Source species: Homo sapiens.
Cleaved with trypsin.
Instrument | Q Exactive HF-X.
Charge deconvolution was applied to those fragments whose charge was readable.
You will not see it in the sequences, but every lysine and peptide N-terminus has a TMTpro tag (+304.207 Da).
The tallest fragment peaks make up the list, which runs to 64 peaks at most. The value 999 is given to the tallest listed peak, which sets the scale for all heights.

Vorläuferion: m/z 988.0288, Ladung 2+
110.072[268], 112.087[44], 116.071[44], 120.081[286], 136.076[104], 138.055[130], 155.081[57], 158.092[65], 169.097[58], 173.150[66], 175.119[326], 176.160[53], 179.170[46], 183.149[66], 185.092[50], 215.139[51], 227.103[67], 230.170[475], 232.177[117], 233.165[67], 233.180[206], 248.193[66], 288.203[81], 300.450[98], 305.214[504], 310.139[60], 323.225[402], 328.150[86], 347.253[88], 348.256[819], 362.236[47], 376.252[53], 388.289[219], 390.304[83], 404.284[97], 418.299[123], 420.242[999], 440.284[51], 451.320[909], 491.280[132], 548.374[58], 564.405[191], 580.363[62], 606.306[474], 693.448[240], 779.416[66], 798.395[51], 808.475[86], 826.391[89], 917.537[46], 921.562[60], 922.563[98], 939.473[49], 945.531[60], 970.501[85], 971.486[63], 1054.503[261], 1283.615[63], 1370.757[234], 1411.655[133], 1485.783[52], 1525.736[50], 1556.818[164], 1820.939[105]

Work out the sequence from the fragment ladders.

The 2+ precursor at m/z 988.0288 corresponds to a neutral mass of 1974.043 Da.

Start at 19.018 (water plus a proton) and follow the y series from the C-terminus:
y1 451.320: +432.302 = K(+304.21)
y2 564.405: +113.085 = L/I
y3 693.448: +129.043 = E
y4 808.475: +115.027 = D
y5 921.562: +113.087 = L/I
Gap between the last y ion and the whole peptide (MH+): 1053.49 = a stretch that the mass alone does not identify

b series, N-terminal residue first, counted from a proton (1.007):
b1 420.242: +419.235 = maybe D, after taking off the terminal +304.21
b2 491.280: +71.038 = A
b3 606.306: +115.026 = D
b5 826.391: +220.085 = perhaps G + Y (order unknown)
b6 939.473: +113.082 = L/I
b7 1054.503: +115.030 = D
b? 1411.655: +357.152 = a stretch that the mass alone does not identify
Delta (MH+ - H2O - last b): 545.38 = perhaps K(+304.21) + L/I (order unknown)

Reading, N- to C-terminus: <419.235>AD<220.085>LDLDELK (unresolved stretches are given as masses). Each L may be isoleucine.

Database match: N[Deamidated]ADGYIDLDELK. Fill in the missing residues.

419.235 Da is [TMTpro]-N[Deamidated], whose residues add up to 419.234.
220.085 Da is GY, whose residues add up to 220.085.
Peptide mass: 1974.044 Da (calculated).

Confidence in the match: secure, 99%
Fragment annotation: y1 at 451.32, y2 at 564.41, y3 at 693.45, y4 at 808.48, y5 at 921.56, b1 at 420.24, b2 at 491.28, b3 at 606.31, b5 at 826.39, b6 at 939.47, b7 at 1054.50, b10 at 1411.66, a5 at 798.40, Imm-Y at 136.08, whole tag at 305.21